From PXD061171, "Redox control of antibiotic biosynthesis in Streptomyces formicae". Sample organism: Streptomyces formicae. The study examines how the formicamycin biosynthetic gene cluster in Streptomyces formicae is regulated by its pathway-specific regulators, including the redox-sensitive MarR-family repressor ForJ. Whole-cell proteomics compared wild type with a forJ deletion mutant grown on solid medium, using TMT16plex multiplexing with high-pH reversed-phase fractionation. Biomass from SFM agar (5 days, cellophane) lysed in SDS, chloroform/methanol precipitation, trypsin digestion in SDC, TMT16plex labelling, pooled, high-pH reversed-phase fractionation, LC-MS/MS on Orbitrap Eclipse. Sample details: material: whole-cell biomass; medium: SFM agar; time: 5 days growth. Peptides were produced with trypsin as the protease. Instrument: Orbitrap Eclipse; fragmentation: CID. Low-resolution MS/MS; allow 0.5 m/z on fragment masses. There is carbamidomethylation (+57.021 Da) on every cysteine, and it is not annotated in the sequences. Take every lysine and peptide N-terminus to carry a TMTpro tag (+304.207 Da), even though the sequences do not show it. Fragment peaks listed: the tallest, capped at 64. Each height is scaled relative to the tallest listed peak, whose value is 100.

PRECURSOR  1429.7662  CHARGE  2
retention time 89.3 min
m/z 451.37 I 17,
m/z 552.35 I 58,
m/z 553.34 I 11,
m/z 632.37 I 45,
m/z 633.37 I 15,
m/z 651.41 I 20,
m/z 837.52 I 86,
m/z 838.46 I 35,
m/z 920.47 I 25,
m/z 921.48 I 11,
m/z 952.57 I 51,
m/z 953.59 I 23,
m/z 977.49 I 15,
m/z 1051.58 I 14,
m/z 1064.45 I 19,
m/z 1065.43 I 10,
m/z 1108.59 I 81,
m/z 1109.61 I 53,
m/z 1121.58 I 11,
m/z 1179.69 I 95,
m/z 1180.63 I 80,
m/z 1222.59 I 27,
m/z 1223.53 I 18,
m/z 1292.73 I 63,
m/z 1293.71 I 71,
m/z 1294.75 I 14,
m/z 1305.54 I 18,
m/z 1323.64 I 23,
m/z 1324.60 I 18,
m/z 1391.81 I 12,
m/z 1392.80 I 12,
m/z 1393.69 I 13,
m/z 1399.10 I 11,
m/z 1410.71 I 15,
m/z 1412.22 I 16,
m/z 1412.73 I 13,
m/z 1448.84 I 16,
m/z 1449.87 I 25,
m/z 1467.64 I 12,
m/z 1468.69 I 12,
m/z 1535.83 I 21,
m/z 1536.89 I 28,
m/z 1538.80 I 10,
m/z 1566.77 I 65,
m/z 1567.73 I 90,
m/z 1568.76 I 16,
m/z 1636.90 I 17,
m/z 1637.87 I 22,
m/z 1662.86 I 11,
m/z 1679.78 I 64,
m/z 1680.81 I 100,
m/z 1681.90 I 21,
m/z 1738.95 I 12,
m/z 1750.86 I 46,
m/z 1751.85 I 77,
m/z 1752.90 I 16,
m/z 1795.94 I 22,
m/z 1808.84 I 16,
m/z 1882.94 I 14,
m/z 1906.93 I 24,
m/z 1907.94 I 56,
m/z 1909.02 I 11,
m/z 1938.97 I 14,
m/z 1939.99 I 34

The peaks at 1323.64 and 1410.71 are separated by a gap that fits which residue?
The observed gap, 87.07, agrees with the residue mass of serine (S), 87.03.

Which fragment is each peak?
* 1179.69 = y8
* 837.52 = y4
* 1108.59 = y7
* 1180.63 = y8 iso1
* 1566.77 = b13
* 1679.78 = b14
* 1292.73 = y9
* 552.35 = y2
* 1109.61 = y7 iso1
* 952.57 = y5
* 1750.86 = b15
* 632.37 = b3
* 838.46 = y4 iso1
* 1222.59 = b9
* 920.47 = b5
* 1906.93 = b17
* 1323.64 = b10
* 953.59 = y5 iso1
* 1535.83 = y12
* 651.41 = y3
* 1064.45 = b7
* 1223.53 = b9 iso1
* 1324.60 = b10 iso1
* 1305.54 = b10-H2O
* 451.37 = y1
* 1636.90 = y13
* 1448.84 = y11
* 977.49 = b6
* 1410.71 = b11
* 1051.58 = y6
* 1938.97 = y17
* 1393.69 = b11-NH3
* 1468.69 = b12 iso1
* 1467.64 = b12
* 1391.81 = y10
* 1662.86 = b14-NH3
* 553.34 = y2 iso1
* 1121.58 = b8
* 921.48 = b5 iso1
* 1538.80 = a13
* 1065.43 = b7 iso1

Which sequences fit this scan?
VLDCQGSGTTSGVIAGVDWVTK [99%]

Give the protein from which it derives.
Alkaline serine exoprotease A (KY5_0516c, A0A291Q224), residues 230 to 251.

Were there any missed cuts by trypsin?
It has none.

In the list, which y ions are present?
y1, y2, y3, y4, y5, y6, y7, y8, y9, y10, y11, y12, y13 and y17.

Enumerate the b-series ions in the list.
b3, b5, b6, b7, b8, b9, b10, b11, b12, b13, b14, b15 and b17.